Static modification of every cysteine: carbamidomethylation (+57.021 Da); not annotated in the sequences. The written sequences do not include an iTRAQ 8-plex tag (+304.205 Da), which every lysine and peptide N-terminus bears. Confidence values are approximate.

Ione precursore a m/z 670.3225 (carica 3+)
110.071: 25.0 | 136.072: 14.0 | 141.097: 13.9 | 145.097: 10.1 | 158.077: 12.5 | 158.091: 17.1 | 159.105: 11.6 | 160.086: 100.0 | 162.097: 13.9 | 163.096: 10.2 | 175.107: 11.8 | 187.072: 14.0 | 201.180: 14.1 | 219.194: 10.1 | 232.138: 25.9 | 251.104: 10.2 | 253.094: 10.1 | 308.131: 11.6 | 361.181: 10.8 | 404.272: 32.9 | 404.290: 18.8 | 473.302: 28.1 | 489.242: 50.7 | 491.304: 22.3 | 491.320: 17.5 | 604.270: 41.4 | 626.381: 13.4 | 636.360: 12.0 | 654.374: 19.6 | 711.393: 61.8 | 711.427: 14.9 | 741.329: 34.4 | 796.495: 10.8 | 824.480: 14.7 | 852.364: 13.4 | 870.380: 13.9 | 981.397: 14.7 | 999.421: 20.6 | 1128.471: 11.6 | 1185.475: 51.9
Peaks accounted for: Imm-H 110.071 | y1-NH3 158.091 | internal-GE 187.072 | y2 232.138 | internal-SY 251.104 | internal-HD 253.094 | y3 361.181 | b2-H2O 473.302 | y4 489.242 | b2 491.320 | y5 604.270 | a3 626.381 | b3-H2O 636.360 | b3 654.374 | b4 711.393 | y6 741.329 | b5 824.480 | y7-H2O 852.364 | y7 870.380 | y8-H2O 981.397 | y8 999.421 | y9 1128.471 | y10 1185.475
Interpretation: VSYGIGEEEHDQEGR
Match confidence: firm, 99%
Share of listed intensity explained: 62%
Species: Mus musculus
Observed mass: 2007.946 Da
Residues the ladder does not order: V1-S2, G14-R15

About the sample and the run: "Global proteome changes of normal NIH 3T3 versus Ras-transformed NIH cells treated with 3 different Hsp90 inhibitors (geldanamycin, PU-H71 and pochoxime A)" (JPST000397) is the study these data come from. The biological source of the sample is Mus musculus. The sample: material: cultured fibroblast cells; time: 24 h treatment; medium: DMEM with 10% fetal bovine serum; mixed in run: normal NIH-3T3 and Ras-transformed NIH-3T3 cells treated with vehicle (DMSO), geldanamycin, PU-H71 or pochoxime A. The proteins were cleaved with trypsin. Recorded on TripleTOF 5600.